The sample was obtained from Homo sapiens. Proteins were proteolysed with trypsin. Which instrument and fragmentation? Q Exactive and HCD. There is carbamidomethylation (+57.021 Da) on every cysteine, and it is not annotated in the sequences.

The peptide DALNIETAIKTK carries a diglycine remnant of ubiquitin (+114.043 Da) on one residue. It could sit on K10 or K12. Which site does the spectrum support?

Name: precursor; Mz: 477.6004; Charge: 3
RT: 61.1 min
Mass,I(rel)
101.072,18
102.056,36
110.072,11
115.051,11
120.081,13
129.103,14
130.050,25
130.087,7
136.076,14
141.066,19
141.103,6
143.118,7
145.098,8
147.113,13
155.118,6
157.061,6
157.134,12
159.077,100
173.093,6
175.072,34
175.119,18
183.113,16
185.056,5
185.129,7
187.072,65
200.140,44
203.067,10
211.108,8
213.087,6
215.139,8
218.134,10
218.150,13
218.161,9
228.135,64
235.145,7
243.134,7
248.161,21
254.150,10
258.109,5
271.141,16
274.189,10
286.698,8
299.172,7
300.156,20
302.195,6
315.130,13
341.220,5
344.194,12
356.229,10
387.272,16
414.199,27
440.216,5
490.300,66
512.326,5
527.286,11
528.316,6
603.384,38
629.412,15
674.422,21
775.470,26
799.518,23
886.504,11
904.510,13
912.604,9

Ion(s) y1 at 147.113 and y2 at 248.161: match for K10, no match for K12. The peptide is DALNIETAIK(+114.04)TK; the site is K10.

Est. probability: 0.99
Assigned peaks: 147.11: y1 | 248.16: y2 | 490.30: y3 | 603.38: y4 | 302.20: y4(2+) | 674.42: y5 | 775.47: y6 | 904.51: y7 | 187.07: b2 | 300.16: b3 | 414.20: b4 | 527.29: b5 | 129.10: y1-H2O | 130.09: y1-NH3 | 886.50: y7-H2O | 159.08: a2 | 145.10: int(TA-CO) | 157.13: int(AL-CO) | 173.09: int(TA) | 185.13: int(AL) | 200.14: int(LN-CO) | 215.14: int(IE-CO) | 228.14: int(LN) | 243.13: int(IE) | 299.17: int(ALN) | 341.22: int(LNI) | 344.19: int(K(+114.04)T) | 356.23: int(IK(+114.04)) | 528.32: int(TAIK(+114.04)) | 102.06: imm. E